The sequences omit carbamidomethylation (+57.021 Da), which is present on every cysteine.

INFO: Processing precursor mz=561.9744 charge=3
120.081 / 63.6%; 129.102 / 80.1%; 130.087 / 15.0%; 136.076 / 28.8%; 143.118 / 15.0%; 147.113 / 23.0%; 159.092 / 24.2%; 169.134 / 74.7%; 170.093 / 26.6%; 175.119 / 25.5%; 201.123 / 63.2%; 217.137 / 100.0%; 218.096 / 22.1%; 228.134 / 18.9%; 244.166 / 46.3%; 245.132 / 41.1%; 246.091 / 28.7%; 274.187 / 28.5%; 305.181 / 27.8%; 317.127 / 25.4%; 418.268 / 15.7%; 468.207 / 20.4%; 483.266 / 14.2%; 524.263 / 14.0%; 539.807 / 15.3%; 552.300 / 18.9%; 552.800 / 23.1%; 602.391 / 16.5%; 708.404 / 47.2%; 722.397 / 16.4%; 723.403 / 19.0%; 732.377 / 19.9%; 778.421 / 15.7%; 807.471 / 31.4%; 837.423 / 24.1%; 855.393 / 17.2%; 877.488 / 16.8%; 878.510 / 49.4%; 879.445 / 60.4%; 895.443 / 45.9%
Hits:
1. LNVDHEFVQAIIASK [90%]
Calculated mass: 1682.8992 Da
Precursor mass error: +1.3 ppm
Cleavages seen: 6 of 14
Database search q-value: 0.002
Protein: Gasdermin pore forming domain-containing protein (NEMVEDRAFT_v1g248453, A7T146)
Residues: 140-154
Organism: Nematostella vectensis
Neutral mass: 1682.901 Da
Fragment matches: 129.10 [y1-H2O], 120.08 [F immonium], 201.12 [y4-NH3(2+)], 305.18 [y3], 147.11 [y1], 228.13 [b2], 855.39 [b7], 602.39 [y6], 418.27 [y4], 130.09 [y1-NH3]

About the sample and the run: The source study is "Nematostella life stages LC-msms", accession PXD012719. The sample derives from Nematostella vectensis. The protease used was trypsin. Precursors were fragmented using HCD; instrument: Q Exactive.